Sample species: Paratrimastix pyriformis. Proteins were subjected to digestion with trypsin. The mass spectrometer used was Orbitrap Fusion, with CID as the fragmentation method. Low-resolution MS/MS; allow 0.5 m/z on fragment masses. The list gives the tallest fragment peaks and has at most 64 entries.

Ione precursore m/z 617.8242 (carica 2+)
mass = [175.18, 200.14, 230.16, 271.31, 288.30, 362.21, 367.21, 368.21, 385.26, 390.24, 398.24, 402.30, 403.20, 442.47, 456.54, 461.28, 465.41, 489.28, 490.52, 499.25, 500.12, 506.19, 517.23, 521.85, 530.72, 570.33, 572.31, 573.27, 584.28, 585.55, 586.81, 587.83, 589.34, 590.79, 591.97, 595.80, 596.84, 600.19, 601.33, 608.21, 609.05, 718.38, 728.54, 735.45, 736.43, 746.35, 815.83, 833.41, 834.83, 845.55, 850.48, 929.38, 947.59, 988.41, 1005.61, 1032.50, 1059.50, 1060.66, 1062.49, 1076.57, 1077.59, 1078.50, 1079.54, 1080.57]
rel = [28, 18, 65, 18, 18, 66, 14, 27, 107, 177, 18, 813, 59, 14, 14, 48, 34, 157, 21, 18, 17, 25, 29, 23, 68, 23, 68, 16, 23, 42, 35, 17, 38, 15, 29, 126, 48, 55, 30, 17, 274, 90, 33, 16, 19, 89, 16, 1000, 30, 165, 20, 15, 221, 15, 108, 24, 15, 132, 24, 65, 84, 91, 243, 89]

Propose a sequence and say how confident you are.
* [TMT6plex]-C[Carbamidomethyl]VQTDNLR (99%)

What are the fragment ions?
b5 = 833.41; y3 = 402.30; p-H2O++ = 609.05; b6 = 947.59; b1 = 390.24; y7 = 845.55; b2 = 489.28; b7 = 1060.66; y3-NH3 = 385.26; b4 = 718.38; y6 = 746.35; a1 = 362.21; y3 13C = 403.20; a2 = 461.28; a3 = 589.34; y6-H2O = 728.54; y4 = 517.23; y1 = 175.18; a7 = 1032.50